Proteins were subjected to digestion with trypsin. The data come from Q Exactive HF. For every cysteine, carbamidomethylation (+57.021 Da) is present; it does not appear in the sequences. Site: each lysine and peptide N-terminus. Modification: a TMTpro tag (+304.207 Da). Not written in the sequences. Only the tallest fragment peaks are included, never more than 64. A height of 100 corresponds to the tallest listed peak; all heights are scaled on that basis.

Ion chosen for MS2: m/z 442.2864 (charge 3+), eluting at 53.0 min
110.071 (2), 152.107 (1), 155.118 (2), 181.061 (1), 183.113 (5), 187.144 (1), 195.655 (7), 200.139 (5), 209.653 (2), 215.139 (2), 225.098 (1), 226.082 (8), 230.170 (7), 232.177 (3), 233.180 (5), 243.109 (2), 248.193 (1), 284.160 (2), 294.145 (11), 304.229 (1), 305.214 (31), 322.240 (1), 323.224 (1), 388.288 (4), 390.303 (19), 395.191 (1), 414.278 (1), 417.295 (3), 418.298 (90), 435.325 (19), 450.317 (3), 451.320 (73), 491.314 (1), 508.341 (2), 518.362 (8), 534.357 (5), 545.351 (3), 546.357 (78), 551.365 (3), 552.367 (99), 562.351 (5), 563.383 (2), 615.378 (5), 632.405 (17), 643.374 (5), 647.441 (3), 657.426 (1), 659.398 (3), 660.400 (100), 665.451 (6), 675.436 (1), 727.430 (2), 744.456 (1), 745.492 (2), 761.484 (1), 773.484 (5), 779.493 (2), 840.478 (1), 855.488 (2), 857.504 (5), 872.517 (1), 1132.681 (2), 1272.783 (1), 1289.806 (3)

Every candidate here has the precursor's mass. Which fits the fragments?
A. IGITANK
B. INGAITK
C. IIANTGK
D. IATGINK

Option B, INGAITK. Count of matched b and y ions: 2 for A, 6 for B, 3 for C and 2 for D.

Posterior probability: 95%
Matched peaks:
mz,ion
451.320,y1
552.367,y2
665.451,y3
418.298,b1
660.400,b4
773.484,b5
534.357,y2-H2O
647.441,y3-H2O
643.374,b4-NH3
857.504,b6-NH3
390.303,a1
632.405,a4
745.492,a5
187.144,int. IT-CO
215.139,int. IT
243.109,int. NGA
305.214,cleaved tag